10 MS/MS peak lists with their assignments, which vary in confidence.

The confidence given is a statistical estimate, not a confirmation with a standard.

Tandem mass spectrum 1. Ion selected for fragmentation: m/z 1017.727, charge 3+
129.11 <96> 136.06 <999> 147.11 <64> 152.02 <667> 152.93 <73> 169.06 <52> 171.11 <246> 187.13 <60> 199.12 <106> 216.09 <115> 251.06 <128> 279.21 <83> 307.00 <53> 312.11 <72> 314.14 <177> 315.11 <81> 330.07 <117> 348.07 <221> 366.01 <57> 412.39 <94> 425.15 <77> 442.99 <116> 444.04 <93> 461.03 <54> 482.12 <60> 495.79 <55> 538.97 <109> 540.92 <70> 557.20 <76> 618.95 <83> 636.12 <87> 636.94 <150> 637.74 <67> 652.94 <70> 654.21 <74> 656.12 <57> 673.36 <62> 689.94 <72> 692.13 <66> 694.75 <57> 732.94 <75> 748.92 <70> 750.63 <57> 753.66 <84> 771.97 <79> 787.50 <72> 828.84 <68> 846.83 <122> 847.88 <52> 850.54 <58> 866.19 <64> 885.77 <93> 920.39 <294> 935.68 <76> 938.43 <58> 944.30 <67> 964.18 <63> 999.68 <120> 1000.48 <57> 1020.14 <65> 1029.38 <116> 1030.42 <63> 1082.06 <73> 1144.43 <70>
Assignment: none found
Neutral mass: 3050.159 Da

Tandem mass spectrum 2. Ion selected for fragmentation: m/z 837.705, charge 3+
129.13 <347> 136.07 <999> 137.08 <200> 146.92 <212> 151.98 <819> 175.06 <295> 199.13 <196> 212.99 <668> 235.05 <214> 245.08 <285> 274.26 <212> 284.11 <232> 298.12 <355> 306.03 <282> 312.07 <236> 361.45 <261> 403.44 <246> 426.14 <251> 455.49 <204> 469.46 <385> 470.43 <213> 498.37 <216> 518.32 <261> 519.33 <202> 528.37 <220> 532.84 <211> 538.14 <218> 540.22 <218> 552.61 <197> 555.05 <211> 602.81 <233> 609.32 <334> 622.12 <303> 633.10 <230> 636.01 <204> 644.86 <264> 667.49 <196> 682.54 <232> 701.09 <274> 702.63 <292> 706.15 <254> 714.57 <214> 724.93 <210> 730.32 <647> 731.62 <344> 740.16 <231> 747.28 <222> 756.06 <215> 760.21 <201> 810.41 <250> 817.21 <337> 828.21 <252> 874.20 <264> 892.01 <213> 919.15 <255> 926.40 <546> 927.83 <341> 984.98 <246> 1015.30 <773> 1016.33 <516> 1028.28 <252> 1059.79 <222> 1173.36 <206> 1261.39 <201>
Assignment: SRS(+79.97)LSNSNPDISGTPTSPDDEVR 0.35 or SRSLS(+79.97)NSNPDISGTPTSPDDEVR 0.30 or S(+79.97)RSLSNSNPDISGTPTSPDDEVR 0.20 or SRSLSNS(+79.97)NPDISGTPTSPDDEVR 0.10
Too few site-determining ions to place the modification firmly.
Neutral mass: 2510.093 Da
Matched peaks, taking the likeliest candidate: y9 1015.30; y6 730.32; b8 926.40; y9 M+1 1016.33; y7 817.21; y1 175.06; b5++ 306.03; y4 518.32; b4-H3PO4 426.14; y3 403.44; y5 633.10; y2 274.26; y11 1173.36

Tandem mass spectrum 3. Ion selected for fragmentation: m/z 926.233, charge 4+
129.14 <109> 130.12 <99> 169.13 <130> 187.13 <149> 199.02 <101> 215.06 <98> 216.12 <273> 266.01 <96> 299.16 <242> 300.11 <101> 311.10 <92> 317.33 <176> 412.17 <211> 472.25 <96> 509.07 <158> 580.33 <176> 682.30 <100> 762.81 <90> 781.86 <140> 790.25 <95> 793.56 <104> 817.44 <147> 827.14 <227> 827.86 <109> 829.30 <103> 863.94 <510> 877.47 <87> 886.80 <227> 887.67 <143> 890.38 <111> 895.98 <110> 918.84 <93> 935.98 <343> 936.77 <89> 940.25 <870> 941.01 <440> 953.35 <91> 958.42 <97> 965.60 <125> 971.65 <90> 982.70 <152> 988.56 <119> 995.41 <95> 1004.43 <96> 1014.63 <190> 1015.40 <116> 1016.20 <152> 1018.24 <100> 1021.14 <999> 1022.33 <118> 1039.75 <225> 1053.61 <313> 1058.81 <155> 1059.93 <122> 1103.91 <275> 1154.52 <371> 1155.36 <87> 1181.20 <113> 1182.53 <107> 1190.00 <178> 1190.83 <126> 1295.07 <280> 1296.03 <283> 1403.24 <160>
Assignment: unidentified
Neutral mass: 3700.903 Da

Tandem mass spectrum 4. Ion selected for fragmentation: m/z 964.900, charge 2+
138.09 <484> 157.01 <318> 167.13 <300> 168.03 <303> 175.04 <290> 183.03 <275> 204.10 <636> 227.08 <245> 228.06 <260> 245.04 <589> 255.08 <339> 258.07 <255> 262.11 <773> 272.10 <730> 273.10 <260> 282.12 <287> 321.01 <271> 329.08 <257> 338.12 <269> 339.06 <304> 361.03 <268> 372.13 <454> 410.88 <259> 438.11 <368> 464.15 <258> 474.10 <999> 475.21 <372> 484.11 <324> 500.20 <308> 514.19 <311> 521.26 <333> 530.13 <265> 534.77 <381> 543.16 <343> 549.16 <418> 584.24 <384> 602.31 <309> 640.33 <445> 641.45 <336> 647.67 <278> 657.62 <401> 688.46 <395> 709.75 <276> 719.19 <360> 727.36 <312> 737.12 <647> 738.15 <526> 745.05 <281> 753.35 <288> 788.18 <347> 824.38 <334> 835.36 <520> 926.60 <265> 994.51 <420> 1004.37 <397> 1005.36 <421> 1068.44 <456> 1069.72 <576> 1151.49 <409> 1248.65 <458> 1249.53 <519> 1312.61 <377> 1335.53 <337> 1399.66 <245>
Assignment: no peptide assigned
Neutral mass: 1927.785 Da

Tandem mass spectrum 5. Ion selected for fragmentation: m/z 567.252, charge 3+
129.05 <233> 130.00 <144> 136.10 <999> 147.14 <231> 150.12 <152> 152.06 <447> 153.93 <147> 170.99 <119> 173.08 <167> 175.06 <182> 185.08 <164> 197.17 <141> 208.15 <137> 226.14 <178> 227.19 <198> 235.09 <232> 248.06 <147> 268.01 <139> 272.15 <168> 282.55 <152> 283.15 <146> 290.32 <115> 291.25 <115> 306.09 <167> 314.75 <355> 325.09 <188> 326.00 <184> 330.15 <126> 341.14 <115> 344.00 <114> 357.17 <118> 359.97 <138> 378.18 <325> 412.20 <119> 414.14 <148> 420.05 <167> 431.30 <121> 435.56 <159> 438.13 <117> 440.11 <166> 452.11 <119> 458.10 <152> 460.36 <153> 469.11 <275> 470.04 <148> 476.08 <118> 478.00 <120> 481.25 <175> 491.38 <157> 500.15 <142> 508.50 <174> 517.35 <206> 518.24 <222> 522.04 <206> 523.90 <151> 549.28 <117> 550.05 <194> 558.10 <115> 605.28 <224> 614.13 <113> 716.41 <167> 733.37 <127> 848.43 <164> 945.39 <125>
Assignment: no confident match
Neutral mass: 1698.734 Da

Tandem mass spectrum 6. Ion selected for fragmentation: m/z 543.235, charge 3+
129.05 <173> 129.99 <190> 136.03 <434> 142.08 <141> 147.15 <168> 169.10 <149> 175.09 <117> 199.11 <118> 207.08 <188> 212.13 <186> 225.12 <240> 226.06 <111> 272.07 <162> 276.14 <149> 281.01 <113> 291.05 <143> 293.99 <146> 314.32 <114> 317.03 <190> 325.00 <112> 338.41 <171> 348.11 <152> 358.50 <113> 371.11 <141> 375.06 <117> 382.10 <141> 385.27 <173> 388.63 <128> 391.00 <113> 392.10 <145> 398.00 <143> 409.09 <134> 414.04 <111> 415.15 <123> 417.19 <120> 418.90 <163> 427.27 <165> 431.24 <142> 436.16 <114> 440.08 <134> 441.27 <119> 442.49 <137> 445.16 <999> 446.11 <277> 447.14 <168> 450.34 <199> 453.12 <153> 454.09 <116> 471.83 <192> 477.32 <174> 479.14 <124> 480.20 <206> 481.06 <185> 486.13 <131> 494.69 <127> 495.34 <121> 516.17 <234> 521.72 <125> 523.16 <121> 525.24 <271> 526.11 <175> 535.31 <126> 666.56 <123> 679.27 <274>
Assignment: SHS(+79.97)WVNSAYAPGGSK 0.50 or SHSWVNS(+79.97)AYAPGGSK 0.30 or S(+79.97)HSWVNSAYAPGGSK 0.15
Too few site-determining ions to place the modification firmly.
Neutral mass: 1626.683 Da
Matched peaks, taking the likeliest candidate: y5 445.16; immonium Y 136.03; y5 M+1 446.11; y7 679.27; b2 225.12; y6 516.17; y1-NH3 129.99; y1-H2O 129.05; y1 147.15; y4 348.11; b3 392.10; y3 291.05

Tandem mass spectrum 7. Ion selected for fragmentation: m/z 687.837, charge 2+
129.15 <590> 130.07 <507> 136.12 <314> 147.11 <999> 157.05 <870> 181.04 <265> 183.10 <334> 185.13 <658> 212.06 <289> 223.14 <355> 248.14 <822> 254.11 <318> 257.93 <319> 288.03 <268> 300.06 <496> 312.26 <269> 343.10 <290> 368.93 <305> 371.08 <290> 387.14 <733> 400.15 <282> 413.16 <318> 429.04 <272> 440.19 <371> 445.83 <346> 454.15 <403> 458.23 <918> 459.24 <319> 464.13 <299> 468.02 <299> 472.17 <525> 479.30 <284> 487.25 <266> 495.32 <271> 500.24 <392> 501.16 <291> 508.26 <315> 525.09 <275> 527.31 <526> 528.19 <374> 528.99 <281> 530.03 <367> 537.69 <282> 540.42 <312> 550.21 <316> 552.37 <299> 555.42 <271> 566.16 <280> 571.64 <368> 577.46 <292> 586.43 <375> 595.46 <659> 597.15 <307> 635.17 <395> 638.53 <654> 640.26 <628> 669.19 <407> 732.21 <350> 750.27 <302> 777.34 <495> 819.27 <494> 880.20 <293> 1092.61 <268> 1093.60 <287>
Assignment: SPSDLHIS(+79.97)PLTK 0.99
Formula: C57H96N15O22P; Matched intensity: 32%; Bond coverage: 8 of 11; Neutral mass: 1373.659 Da; Stretches of unproven order: S1-P2, H6-I7, P9-L10
Matched peaks: y1 147.11; y4 458.23; a2 157.05; y2 248.14; b4 387.14; b2 185.13; p-H3PO4++ 638.53; y5-H3PO4 527.31; b5 500.24; y4 M+1 459.24; b3-H2O 254.11; b7 750.27; y9++ 552.37; y10-H3PO4 1092.61

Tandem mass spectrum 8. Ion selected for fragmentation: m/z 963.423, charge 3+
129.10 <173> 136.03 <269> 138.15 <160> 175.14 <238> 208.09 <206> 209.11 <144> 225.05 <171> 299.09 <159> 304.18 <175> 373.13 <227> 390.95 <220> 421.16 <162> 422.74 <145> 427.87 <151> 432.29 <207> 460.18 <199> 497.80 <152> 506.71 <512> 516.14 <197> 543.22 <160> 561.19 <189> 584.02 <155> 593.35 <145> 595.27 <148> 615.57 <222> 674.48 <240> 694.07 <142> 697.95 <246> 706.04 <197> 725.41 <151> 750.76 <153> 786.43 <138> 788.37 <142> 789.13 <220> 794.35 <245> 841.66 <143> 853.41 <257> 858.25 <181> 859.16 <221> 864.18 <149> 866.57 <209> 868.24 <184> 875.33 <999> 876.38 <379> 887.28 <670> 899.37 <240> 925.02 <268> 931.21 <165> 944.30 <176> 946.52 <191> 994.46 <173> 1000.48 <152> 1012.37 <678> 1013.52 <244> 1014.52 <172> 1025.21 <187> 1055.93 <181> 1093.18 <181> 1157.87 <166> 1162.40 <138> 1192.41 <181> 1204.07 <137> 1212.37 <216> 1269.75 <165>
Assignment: SS(+79.97)PHSTYYIGQSSSGGSIHSNLEQER 0.50 or S(+79.97)SPHSTYYIGQSSSGGSIHSNLEQER 0.30 or SSPHS(+79.97)TYYIGQSSSGGSIHSNLEQER 0.15
Too few site-determining ions to place the modification firmly.
Neutral mass: 2887.247 Da
Matched peaks, taking the likeliest candidate: y7 875.33; y8 1012.37; y17++ 887.28; y8++ 506.71; y7 M+1 876.38; immonium Y 136.03; y15++ 794.35; y8 M+1 1013.52; y5 674.48; y1 175.14; y10 1212.37; y3 432.29; y4 561.19; y19++ 1025.21; y16++ or y7-NH3 858.25; y2 304.18; y8-H2O 994.46; y4-H2O 543.22; y14++ 750.76; y6 788.37

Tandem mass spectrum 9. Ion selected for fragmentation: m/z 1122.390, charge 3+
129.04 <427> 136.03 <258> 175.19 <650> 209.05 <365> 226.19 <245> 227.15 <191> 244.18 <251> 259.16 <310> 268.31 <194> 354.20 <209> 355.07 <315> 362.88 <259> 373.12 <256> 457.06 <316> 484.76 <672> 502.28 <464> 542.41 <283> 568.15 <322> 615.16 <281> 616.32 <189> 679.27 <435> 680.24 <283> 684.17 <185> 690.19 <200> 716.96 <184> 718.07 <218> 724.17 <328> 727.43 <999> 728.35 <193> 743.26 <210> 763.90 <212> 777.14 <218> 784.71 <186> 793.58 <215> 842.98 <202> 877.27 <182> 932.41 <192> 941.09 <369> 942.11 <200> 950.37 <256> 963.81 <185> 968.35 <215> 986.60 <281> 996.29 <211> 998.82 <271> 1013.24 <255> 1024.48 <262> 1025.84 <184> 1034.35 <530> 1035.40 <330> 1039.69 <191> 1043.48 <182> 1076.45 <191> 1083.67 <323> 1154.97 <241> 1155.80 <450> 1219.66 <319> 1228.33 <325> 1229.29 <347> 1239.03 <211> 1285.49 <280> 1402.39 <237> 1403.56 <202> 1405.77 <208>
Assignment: DKEEIFGS(+79.97)DADS(+79.97)EDDADS(+79.97)DDEDRGQAHR via the M+1 peak 0.99
Formula: C122H185N38O68P3; Matched intensity: 25%; Bond coverage: 10 of 27; Neutral mass: 3364.148 Da (M+1 peak); Stretches of unproven order: D1-K2, F6-S8, D9-D11, S12-D19, D20-D22, G24-H27
Matched peaks: y1 175.19; b4 502.28; y6 724.17; y9 1083.67; y5 568.15; y9++ or b9-H2O++ 542.41; b8 986.60; b5 615.16; y6++ 362.88; b3 373.12; b2 244.18; b2-H2O 226.19; y8 or b8-H2O 968.35; b13-H3PO4++ 743.26; y17++ 1039.69

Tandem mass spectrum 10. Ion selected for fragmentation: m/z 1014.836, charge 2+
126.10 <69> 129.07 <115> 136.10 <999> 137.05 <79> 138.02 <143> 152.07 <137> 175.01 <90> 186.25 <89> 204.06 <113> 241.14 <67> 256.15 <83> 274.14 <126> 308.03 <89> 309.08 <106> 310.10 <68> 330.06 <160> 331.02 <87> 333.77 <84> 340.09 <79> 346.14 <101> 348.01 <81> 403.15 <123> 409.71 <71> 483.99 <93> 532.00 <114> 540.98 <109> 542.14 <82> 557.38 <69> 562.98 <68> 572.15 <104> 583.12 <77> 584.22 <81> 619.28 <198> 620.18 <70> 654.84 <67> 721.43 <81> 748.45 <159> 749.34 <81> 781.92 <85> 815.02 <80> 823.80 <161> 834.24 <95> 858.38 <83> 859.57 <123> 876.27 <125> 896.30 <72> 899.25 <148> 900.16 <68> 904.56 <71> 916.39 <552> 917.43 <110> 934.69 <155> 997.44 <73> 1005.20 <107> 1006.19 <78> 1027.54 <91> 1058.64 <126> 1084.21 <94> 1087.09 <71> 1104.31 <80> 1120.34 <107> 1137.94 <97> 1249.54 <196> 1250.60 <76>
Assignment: ADS(+79.97)ES(+79.97)EEDEQESEEVR via the M+1 peak 0.99
Formula: C71H112N20O45P2; Matched intensity: 21%; Bond coverage: 9 of 15; Neutral mass: 2027.657 Da (M+1 peak); Stretches of unproven order: A1-E6, D8-E9
Matched peaks: y5 619.28; y10 1249.54; y6 748.45; y2 274.14; y7 876.27; y3 403.15; y4 532.00; y9 1120.34; y1 175.01; y7-H2O 858.38; y2-H2O or b3-H3PO4 256.15; y6 M+1 749.34; y10 M+1 1250.60; y5 M+1 620.18

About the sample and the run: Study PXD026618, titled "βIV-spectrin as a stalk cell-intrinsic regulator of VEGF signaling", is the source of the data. Organism(s): Mus musculus. For these measurements the instrument was Orbitrap Fusion Lumos. Fragment m/z values are accurate only to about 0.5.